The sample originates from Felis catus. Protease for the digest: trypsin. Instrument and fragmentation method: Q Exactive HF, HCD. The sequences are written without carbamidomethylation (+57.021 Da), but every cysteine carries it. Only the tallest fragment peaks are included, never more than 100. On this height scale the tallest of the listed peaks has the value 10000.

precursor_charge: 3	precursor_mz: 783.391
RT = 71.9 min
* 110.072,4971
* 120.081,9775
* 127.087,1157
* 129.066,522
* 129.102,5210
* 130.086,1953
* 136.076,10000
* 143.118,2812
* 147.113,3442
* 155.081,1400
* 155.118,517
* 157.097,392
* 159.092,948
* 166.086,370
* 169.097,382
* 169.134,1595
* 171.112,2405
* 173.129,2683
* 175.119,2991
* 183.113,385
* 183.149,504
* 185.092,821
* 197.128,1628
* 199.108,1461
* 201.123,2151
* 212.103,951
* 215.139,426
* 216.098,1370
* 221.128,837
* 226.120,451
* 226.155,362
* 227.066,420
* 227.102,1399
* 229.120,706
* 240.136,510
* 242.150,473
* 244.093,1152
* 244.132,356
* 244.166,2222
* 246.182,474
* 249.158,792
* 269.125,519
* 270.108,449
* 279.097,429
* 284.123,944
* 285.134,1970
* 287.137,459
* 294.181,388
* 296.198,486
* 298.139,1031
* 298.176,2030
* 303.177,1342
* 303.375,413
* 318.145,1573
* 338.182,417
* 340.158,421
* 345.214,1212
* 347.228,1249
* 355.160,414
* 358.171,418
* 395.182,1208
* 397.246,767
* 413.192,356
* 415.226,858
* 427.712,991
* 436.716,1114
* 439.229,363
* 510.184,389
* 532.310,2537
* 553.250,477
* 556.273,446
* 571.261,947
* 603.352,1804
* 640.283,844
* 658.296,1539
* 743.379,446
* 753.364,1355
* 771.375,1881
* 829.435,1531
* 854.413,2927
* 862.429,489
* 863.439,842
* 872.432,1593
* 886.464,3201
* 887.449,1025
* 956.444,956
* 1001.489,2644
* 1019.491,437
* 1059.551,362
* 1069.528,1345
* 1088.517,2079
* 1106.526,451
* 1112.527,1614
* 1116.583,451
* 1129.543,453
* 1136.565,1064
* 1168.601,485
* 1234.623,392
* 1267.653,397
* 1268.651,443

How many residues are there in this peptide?
Residues: 22.

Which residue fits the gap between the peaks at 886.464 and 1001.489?
Taking the difference yields 115.025, in agreement with aspartate (D), residue mass 115.027.

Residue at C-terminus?
Lysine, symbol K.

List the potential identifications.
HFQGTSLTFSIQDGPEAGQTVK
Confidence in the match: confident

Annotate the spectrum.
110.072,imm. H
120.081,imm. F
127.087,GP-CO internal
129.066,AG internal
129.102,y1-H2O
130.086,y1-NH3
147.113,y1
155.081,GP internal
173.129,SL-CO internal
183.113,SL-H2O internal
197.128,LT-H2O internal
199.108,PE-CO internal
201.123,SL internal
215.139,LT internal
216.098,QD-CO internal
227.102,PE internal
242.150,IQ internal
244.093,QD internal
246.182,y2
269.125,QGT-H2O internal
270.108,DGP internal
284.123,GPE internal
285.134,b2
287.137,QGT internal
298.139,PEA internal
347.228,y3
355.160,GPEA internal
358.171,AGQT internal
395.182,b3-H2O
413.192,b3
415.226,y8++
427.712,b8-H2O++
436.716,b8++
532.310,y5
553.250,b5-H2O
556.273,y11-H2O++
571.261,b5
603.352,y6
640.283,b6-H2O
658.296,b6
743.379,a7
753.364,b7-H2O
771.375,b7
829.435,y8
854.413,b8-H2O
872.432,b8
886.464,y9
1001.489,y10
1019.491,b9
1088.517,b10-H2O
1106.526,b10
1112.527,y11-NH3
1129.543,y11

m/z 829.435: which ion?
m/z 829.435: y8, the last 8 residues (PEAGQTVK), charge 1+.